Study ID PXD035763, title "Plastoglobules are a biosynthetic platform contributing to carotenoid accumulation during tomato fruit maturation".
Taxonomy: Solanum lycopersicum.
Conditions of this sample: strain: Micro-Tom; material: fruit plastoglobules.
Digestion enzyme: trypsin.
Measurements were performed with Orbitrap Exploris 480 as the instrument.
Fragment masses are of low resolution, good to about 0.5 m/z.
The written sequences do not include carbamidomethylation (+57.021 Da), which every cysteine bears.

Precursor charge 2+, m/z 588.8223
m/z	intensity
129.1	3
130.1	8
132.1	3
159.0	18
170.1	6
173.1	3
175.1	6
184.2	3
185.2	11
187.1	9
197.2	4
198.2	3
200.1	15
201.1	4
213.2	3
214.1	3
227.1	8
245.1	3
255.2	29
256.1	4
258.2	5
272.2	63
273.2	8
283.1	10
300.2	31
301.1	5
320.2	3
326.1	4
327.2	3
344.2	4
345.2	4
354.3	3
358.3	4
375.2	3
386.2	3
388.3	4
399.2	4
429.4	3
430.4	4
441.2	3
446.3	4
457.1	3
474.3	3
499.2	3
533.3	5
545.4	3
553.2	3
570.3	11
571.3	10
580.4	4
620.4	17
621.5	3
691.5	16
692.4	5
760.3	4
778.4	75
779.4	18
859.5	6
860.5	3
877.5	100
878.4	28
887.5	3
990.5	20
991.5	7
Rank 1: WLVSASSALSR, probability 99%
Monoisotopic mass: 1175.6299 Da
Precursor mass error: +0.1 ppm
Explained intensity: 65%
Protein: SLH domain-containing protein (LOC101254456, A0A3Q7FH76)
Neutral mass: 1175.630 Da
Residues the ladder does not order: L9-S10
Matched peaks: y1+ = 175.1, y3+ = 375.2, y4+ = 446.3, y5+ = 533.3, y6+ = 620.4, y7+ = 691.5, y8+ = 778.4, y9+ = 877.5, y10+ = 990.5, b2+ = 300.2, b3+ = 399.2, y2-NH3+ = 245.1, y3-NH3+ = 358.3, y8-H2O+ = 760.3, y9-H2O+ = 859.5, b2-NH3+ = 283.1, a2+ = 272.2, a9+ = 887.5, y6+ isotope = 621.5, y7+ isotope = 692.4, y8+ isotope = 779.4, y9+ isotope = 878.4, y10+ isotope = 991.5